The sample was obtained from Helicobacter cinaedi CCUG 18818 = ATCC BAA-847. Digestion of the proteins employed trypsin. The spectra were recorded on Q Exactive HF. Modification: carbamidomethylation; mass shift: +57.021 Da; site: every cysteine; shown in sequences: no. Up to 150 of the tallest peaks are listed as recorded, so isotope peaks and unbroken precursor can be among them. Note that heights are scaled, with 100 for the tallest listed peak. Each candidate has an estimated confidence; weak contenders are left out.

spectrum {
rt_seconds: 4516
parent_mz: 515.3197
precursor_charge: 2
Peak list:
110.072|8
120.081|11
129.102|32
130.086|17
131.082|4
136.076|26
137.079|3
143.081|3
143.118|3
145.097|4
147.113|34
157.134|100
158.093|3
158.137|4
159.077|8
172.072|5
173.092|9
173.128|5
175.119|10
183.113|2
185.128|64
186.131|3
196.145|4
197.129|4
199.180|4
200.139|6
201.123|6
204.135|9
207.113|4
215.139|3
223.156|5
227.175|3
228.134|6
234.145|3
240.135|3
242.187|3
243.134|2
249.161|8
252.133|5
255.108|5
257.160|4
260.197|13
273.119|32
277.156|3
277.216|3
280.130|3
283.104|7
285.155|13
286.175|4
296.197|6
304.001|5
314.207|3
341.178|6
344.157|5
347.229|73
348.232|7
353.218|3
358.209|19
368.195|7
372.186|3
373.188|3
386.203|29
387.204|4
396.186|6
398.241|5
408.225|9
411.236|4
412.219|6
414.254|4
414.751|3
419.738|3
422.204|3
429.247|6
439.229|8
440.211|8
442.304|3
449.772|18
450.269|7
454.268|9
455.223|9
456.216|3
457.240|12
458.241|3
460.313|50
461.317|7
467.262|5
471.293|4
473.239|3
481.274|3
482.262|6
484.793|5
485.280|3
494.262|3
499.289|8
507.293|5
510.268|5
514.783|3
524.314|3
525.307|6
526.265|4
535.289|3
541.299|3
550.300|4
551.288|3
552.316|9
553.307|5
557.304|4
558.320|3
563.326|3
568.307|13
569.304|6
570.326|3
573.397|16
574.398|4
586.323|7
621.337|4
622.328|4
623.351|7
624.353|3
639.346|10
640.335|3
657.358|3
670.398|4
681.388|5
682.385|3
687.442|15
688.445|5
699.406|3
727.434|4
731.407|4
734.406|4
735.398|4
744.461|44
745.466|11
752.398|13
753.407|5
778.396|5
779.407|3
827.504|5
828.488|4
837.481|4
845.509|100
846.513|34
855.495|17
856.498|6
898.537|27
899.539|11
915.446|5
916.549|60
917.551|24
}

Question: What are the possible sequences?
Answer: {"IATGNIISLK": "99%"}

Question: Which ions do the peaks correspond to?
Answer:
- 845.51: y8
- 157.13: a2
- 347.23: y3
- 185.13: b2
- 916.55: y9
- 460.31: y4
- 744.46: y7
- 147.11: y1
- 846.51: y8+i
- 273.12: TGN internal
- 129.10: y1-H2O
- 386.20: TGNI internal
- 898.54: y9-H2O
- 917.55: y9+i
- 449.77: y9-H2O^2
- 130.09: y1-NH3
- 573.40: y5
- 687.44: y6
- 260.20: y2
- 285.16: GNI internal
- 457.24: b5
- 745.47: y7+i
- 899.54: y9-H2O+i
- 552.32: b6-H2O
- 173.09: AT internal
- 440.21: b5-NH3
- 159.08: TG internal
- 439.23: b5-H2O
- 348.23: y3+i
- 461.32: y4+i
- 450.27: y9-H2O^2+i
- 228.13: NI internal
- 201.12: IS internal
- 296.20: IIS-H2O internal
- 429.25: a5
- 200.14: NI-CO internal
- 173.13: IS-CO internal
- 688.45: y6+i
- 255.11: TGN-H2O internal
- 344.16: ATGN internal
- 172.07: GN internal
- 827.50: y8-H2O
- 398.24: GNII internal
- 414.25: y8-H2O^2
- 158.14: a2+i
- 145.10: AT-CO internal
- 286.18: b3
- 387.20: TGNI internal+i
- 727.43: y7-NH3
- 131.08: TG-CO internal
- 828.49: y8-NH3
- 199.18: II-CO internal
- 574.40: y5+i
- 227.18: II internal
- 570.33: b6
- 458.24: b5+i
- 314.21: IIS internal
- 442.30: y4-H2O
- 242.19: y2-H2O
- 186.13: b2+i
- 183.11: IS-H2O internal

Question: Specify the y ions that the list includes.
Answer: y1, y2, y3, y4, y5, y6, y7, y8 and y9.

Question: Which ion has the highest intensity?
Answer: The identity of the m/z 845.509 peak is y8: the last 8 residues (TGNIISLK), charge 1+.

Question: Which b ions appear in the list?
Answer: b2, b3, b5 and b6.

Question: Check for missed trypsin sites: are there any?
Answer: It has none.